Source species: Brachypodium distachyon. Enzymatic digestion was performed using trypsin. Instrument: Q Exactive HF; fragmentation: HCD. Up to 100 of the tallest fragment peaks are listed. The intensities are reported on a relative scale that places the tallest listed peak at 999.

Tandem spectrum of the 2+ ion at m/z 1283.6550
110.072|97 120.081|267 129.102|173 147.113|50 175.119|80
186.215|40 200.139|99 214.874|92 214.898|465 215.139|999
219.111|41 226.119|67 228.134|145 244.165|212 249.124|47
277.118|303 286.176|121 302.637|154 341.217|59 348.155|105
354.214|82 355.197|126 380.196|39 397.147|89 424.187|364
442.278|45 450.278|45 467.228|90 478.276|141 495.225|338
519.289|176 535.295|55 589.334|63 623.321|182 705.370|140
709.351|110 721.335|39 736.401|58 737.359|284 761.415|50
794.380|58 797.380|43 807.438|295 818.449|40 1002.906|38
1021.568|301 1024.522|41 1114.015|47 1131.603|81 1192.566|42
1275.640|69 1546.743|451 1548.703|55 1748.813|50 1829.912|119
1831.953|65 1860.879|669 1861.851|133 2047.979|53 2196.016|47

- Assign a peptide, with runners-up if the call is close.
  NIIHGSDGPETAKDEIALWFQPK
Estimated confidence: firm

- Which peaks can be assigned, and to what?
  y1 (147.113) | y2 (244.165) | y4 (519.289) | y5 (705.370) | y6 (818.449) | y9 (1131.603) | y16 (1829.912) | b2 (228.134) | b3 (341.217) | b4 (478.276) | b5 (535.295) | b7 (737.359) | b8 (794.380) | b12 (1192.566) | b17 (1748.813) | b19 (2047.979) | b19²⁺ (1024.522) | y1-H2O (129.102) | y3-H2O (354.214) | y3-NH3 (355.197) | b14-H2O²⁺ (709.351) | b15-H2O (1546.743) | a2 (200.139) | a4 (450.278) | int HGSD (397.147) | imm H (110.072) | imm F (120.081)

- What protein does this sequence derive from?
  Nucleoside diphosphate kinase (NDPK4, V9NBF1), residues 204 to 226.